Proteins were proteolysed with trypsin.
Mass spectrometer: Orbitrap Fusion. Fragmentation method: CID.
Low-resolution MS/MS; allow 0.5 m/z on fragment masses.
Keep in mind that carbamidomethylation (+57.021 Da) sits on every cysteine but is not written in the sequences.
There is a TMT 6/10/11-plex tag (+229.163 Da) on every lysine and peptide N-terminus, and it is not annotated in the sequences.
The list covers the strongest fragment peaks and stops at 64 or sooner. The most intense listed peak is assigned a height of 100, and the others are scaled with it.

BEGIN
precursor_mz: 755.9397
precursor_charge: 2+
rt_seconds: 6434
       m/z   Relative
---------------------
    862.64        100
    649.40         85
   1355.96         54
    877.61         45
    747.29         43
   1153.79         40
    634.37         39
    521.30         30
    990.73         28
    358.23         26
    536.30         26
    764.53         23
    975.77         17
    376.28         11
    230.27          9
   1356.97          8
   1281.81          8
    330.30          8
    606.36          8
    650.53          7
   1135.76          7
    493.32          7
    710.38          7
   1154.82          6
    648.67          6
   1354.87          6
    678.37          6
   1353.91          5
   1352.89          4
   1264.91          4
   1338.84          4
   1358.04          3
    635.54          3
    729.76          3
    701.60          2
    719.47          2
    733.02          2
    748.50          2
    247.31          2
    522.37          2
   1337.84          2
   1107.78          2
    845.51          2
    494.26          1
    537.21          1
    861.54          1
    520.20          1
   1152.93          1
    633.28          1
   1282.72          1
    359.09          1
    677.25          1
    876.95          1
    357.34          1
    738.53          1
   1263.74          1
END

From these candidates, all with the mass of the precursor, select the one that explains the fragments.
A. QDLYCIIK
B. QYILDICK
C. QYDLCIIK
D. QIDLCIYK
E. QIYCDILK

B, peptide QYILDICK. Count the b and y ions that match: 5 for A, 14 for B, 6 for C, 4 for D and 7 for E.

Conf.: 99%
Marked peaks: 330.30: a1, 358.23: b1, 359.09: b1 isotope, 376.28: y1, 493.32: a2, 521.30: b2, 522.37: b2 isotope, 536.30: y2, 537.21: y2 isotope, 606.36: a3, 634.37: b3, 635.54: b3 isotope, 649.40: y3, 650.53: y3 isotope, 719.47: a4, 747.29: parent-H2O++, 764.53: y4, 862.64: b5, 877.61: y5, 975.77: b6, 990.73: y6, 1153.79: y7, 1154.82: y7 isotope